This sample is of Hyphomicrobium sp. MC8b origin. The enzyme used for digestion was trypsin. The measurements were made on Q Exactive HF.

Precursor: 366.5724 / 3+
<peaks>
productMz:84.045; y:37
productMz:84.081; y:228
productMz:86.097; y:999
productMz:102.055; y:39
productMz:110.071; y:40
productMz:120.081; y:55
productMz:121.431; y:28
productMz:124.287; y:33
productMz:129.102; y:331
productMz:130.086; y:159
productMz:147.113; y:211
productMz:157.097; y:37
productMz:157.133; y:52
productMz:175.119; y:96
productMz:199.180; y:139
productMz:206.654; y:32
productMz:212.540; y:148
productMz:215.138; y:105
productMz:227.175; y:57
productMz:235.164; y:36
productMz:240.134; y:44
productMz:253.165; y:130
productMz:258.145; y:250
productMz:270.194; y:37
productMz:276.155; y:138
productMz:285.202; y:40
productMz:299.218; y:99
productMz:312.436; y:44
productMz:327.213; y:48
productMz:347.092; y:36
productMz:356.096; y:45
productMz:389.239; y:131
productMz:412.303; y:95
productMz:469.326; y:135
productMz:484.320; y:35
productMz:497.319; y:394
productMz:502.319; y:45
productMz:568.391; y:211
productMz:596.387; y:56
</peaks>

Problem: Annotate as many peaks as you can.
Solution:
  84.045 immonium E-H2O
  84.081 immonium K-NH3
  86.097 immonium L/I
  102.055 immonium E
  129.102 y1-H2O
  130.086 y1-NH3
  147.113 y1
  157.097 internal GV
  199.180 internal LI-CO
  227.175 internal LI
  253.165 b2-NH3
  258.145 y2-H2O
  270.194 b2
  276.155 y2
  299.218 a3
  327.213 b3
  389.239 y3
  469.326 a5
  497.319 b5
  502.319 y4
  568.391 a6
  596.387 b6

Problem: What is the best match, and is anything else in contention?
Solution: IRGIGVLIEK
ID confidence: 99%

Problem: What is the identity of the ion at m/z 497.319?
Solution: The identity of the m/z 497.319 peak is b5: the first 5 residues (IRGIG), charge 1+.

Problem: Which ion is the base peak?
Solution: Peak at m/z 86.097, assigned immonium L/I: the immonium ion of leucine or isoleucine.

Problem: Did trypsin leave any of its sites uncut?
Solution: 1 (after R2).

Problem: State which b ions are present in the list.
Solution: b2, b3, b5 and b6.